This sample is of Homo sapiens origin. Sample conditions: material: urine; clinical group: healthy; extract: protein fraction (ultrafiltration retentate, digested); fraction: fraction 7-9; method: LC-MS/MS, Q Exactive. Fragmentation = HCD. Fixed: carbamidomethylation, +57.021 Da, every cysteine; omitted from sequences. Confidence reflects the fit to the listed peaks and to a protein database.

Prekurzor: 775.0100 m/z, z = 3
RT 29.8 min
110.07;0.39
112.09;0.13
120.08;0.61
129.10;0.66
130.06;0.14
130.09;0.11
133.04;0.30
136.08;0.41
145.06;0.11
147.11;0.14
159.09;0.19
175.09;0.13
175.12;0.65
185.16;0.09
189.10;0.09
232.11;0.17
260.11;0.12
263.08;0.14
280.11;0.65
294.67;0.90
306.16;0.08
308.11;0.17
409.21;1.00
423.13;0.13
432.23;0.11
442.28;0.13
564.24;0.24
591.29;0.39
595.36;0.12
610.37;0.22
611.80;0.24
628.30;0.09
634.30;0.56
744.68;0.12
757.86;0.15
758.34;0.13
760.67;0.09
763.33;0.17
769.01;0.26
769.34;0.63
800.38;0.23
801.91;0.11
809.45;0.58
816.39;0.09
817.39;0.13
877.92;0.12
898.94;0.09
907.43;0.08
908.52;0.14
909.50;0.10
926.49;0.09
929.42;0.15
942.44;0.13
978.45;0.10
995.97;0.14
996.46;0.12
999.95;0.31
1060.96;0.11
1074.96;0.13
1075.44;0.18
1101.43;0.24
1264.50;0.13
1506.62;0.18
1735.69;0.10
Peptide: CFDETRYEYLEGGDRWAR [99%]
Modifications: only the fixed ones
Formula: C101H143N29O33S
Calculated mass: 2322.0124 Da
Protein: Hepatocyte growth factor activator serine protease (HGFAC, Q04756)
Fragment ions:
m/z 112.09: imm. R-NH3
m/z 120.08: imm. F
m/z 133.04: a1
m/z 136.08: imm. Y
m/z 159.09: imm. W
m/z 175.12: y1
m/z 280.11: a2
m/z 294.67: y4 2+
m/z 308.11: b2
m/z 409.21: y7 2+
m/z 423.13: b3
m/z 432.23: y3
m/z 611.80: y10 2+
m/z 634.30: y15 3+
m/z 757.86: y12 2+
m/z 769.01: precursor-H2O 3+
m/z 769.34: precursor-NH3 3+
m/z 800.38: y7-NH3
m/z 877.92: y14-NH3 2+
m/z 929.42: y8-NH3
m/z 942.44: y15-NH3 2+
m/z 999.95: y16-NH3 2+
m/z 1074.96: b17 2+
m/z 1101.43: b8
m/z 1264.50: b9
m/z 1506.62: b11
m/z 1735.69: b14